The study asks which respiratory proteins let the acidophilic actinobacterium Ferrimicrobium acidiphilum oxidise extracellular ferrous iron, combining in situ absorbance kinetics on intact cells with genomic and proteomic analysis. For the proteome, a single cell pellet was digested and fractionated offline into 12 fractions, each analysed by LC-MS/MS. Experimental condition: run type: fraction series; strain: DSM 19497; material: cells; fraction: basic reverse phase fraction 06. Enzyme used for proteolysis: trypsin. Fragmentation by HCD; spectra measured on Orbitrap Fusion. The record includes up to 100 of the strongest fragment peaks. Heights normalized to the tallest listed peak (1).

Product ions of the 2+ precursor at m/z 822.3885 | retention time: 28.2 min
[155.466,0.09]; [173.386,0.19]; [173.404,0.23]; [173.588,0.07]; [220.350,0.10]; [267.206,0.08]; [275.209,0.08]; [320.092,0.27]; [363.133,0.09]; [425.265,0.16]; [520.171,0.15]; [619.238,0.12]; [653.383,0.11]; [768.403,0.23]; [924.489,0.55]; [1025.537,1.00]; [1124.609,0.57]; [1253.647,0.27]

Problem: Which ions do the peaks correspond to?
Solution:
m/z 425.265: y3 +LHR
m/z 653.383: y5 +ID
m/z 768.403: y6 +D
m/z 924.489: y8 +GV
m/z 1025.537: y9 +T
m/z 1124.609: y10 +V
m/z 1253.647: y11 +E
m/z 320.092: b3 +GM[+15.9949]D
m/z 520.171: b5 +AE
m/z 619.238: b6 +V

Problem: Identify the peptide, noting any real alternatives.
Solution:
  GM[+15.9949]DAEVTGVDIDLHR - 0.99

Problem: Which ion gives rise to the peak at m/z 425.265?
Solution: mz=425.265; ion=y3; description=the last 3 residues (LHR), charge 1+